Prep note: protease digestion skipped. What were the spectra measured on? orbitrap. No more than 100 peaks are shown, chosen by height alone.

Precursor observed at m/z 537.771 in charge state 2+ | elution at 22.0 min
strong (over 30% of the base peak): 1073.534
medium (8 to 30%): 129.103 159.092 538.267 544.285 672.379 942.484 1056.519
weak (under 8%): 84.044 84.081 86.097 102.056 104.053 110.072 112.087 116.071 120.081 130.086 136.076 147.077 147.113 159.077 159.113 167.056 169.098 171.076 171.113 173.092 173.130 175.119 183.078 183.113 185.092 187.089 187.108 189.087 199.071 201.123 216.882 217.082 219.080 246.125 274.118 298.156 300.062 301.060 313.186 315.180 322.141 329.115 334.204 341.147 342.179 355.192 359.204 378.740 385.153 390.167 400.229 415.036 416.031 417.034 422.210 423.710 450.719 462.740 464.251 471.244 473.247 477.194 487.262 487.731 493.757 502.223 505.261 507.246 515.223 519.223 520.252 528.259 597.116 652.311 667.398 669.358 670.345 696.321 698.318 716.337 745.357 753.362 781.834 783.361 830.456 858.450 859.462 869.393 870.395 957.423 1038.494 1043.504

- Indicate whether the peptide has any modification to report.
  Modifications to report: none.

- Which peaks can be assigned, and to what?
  {"175.12": "y1", "359.20": "y3", "487.26": "y4", "544.29": "y5", "672.38": "y6", "858.45": "y7", "473.25": "y8++", "217.08": "b2", "716.34": "b6", "450.72": "b8++", "342.18": "y3-NH3", "199.07": "b2-H2O", "385.15": "b3-H2O", "102.06": "a1", "189.09": "a2", "84.04": "imm(E-H2O)", "84.08": "imm(K-NH3)", "112.09": "imm(R-NH3)", "159.09": "imm(W)"}

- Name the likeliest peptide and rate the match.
  ESWKGQPSR
Est. probability: 0.99

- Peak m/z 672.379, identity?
  m/z 672.379 is assigned as y6, that is, the last 6 residues (KGQPSR), charge 1+.

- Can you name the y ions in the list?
  y1, y3, y4, y5, y6, y7 and y8.

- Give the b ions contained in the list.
  b2, b6 and b8.